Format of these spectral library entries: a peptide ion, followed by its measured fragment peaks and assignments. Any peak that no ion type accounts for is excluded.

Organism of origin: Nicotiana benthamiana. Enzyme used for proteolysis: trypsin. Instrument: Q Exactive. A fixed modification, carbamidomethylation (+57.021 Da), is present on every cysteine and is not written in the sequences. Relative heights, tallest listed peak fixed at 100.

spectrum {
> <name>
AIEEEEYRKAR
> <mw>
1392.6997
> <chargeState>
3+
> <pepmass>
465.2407
           mz rel. int. [%]         label
       136.08             5    immonium Y
       157.13            59            a2
       175.12            12            y1
       185.13            12            b2
       347.21             6         y5 2+
       411.73             7         y6 2+
       476.26            10         y7 2+
       540.78            16         y8 2+
       596.29            19     y9-H2O 2+
       605.30           100         y9 2+
       661.84             9        y10 2+
}
Confidence: 99%